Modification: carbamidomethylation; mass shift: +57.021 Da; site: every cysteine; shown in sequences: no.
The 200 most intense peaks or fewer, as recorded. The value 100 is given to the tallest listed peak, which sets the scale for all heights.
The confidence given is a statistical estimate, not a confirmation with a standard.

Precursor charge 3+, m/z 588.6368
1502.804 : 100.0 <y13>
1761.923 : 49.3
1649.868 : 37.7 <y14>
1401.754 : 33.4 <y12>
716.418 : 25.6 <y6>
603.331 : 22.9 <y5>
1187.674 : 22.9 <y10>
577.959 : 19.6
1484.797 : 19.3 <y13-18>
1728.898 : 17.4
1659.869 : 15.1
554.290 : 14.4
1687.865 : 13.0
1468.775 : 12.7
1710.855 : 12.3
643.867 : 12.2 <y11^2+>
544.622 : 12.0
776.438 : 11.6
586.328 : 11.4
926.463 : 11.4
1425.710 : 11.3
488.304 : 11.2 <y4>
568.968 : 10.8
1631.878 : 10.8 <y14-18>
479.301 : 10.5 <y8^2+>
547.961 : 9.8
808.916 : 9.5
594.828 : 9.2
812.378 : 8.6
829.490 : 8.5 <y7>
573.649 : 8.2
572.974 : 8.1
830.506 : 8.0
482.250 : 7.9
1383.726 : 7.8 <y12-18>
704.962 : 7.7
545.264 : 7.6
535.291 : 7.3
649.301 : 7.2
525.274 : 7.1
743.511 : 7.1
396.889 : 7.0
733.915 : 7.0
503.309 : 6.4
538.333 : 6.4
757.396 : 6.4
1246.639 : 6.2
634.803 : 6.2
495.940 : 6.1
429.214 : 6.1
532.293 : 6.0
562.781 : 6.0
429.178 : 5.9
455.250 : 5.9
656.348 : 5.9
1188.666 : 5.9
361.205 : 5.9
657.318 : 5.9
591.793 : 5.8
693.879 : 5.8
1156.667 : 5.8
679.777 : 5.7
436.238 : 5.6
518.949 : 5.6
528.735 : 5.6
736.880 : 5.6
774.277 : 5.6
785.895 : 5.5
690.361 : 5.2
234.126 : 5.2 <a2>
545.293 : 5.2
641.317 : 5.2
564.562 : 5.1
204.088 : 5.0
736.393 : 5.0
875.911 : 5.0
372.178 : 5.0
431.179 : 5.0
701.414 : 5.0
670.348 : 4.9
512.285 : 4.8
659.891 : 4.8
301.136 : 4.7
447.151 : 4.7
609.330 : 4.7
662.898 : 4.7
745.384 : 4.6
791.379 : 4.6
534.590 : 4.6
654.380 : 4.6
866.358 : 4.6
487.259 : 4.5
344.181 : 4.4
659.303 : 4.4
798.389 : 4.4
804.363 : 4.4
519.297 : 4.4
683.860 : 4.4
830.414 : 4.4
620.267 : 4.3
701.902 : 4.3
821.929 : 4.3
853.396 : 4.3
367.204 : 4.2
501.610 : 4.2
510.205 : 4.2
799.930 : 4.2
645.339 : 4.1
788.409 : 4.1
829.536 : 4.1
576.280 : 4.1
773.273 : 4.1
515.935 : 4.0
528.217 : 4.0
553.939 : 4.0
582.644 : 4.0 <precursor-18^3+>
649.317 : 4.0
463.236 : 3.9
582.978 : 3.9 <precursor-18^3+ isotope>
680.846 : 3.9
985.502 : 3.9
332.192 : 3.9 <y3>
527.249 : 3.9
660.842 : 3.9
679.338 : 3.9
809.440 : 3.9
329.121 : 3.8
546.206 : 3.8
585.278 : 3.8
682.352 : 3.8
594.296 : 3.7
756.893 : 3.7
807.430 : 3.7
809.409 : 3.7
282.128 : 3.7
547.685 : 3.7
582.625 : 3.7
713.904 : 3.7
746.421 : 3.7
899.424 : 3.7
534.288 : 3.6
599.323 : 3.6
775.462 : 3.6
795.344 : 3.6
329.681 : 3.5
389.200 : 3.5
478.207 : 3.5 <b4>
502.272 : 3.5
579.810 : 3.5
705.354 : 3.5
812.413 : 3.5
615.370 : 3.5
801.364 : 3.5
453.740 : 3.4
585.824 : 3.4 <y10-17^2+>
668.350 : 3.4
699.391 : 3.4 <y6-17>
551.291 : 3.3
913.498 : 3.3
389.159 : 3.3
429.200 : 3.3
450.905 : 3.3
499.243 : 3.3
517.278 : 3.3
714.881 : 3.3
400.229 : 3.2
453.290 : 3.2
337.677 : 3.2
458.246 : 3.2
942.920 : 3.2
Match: NFTDVDDKIIDRANK (prob. 0.99)
Modifications: none | Molecular formula: C75H122N22O27 | Mass error: +2.0 ppm | Precursor neutral mass: 1762.889 Da

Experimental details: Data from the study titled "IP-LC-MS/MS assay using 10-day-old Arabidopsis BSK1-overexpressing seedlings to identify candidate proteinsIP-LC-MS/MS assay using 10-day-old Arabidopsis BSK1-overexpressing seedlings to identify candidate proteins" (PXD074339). The specimen is from Arabidopsis thaliana. Recorded for this sample: material: seedlings; time: 10 days; extract: anti-GFP immunoprecipitation. Proteolysis was carried out with trypsin. Mass spectrometer: timsTOF Pro. Fragmentation method: CID.